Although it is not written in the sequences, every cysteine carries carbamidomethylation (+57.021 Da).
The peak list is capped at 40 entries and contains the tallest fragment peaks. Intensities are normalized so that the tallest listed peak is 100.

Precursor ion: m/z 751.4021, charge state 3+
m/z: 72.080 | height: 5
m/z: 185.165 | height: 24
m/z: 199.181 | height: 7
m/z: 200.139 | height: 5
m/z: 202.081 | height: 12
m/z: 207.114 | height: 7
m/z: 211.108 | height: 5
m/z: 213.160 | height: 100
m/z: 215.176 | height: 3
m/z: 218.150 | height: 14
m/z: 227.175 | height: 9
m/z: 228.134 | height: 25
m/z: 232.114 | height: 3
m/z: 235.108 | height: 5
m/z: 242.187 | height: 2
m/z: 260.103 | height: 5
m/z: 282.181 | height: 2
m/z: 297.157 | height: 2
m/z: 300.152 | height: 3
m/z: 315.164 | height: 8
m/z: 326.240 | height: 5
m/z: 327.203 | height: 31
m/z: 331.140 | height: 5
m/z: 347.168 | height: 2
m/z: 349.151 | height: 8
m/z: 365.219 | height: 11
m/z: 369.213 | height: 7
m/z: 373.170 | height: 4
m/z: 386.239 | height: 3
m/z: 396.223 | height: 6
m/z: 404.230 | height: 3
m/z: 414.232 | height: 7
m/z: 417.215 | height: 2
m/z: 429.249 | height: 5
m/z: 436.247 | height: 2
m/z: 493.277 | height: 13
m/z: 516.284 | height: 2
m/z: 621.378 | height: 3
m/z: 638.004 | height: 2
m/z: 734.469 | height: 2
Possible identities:
  VLNSFSDGLKNIDDLKGAFAK (90%)
Chemical formula: C101H162N26O32; Theoretical neutral mass: 2251.1848 Da; Error: -0.2 ppm; Matched intensity: 82%; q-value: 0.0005; Order taken from the database: V1-L2, F5-L15, G17-A18, A20-K21
Labelled peaks:
immonium V	72.080
a2	185.165
y2-H2O	200.139
internal NS	202.081
internal SF-CO	207.114
b2	213.160
y2	218.150
internal LN	228.134
internal SF	235.108
internal LK	242.187
internal LNS-H2O	297.157
internal LNS	315.164
b3	327.203
internal NSF-H2O	331.140
internal NSF	349.151
y3	365.219
internal SDGL	373.170
a4	386.239
b4-H2O	396.223
internal KGAF	404.230
b4	414.232
y5	493.277
y6	621.378

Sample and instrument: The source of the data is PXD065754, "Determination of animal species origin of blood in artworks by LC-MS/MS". The sample: extract: tryptic peptide digest. The peptides result from digestion with trypsin. The instrument used was timsTOF HT.